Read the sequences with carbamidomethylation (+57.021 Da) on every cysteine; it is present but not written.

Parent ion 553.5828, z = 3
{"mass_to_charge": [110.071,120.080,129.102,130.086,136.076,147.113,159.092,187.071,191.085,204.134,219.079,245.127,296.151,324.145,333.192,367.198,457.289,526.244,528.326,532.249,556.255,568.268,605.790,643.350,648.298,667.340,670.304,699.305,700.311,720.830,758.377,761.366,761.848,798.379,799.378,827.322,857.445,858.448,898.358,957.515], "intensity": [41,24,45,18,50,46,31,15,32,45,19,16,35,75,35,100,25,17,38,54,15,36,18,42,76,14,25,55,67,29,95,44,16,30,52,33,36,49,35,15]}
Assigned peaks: {"129.10": "y1-H2O", "130.09": "y1-NH3", "147.11": "y1", "159.09": "Imm-W", "191.09": "a2", "219.08": "b2", "333.19": "y2", "532.25": "precursor-CH4SO+++", "556.26": "y10++", "605.79": "y11++", "648.30": "y5", "670.30": "y12++", "720.83": "y13++", "827.32": "b8", "898.36": "b9"}
Potential peptides:
- M[Oxidation]ATEVAADALGEEWK, carrying a sodium ion in place of a proton (+21.982 Da) at an undetermined site - 0.90
Protein: Small ribosomal subunit protein eS6 (RPS6, P62753)

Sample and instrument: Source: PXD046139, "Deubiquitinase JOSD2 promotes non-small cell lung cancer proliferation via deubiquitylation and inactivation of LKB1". Species sampled: Homo sapiens. The study asks how the deubiquitinase JOSD2 promotes non-small cell lung cancer growth, and it identifies LKB1 as a substrate whose kinase activity JOSD2 suppresses. Sample conditions: material: cell lysate affinity pull-down. The protease used was trypsin. Peptides were fragmented with HCD and the spectra were recorded on Q Exactive Plus.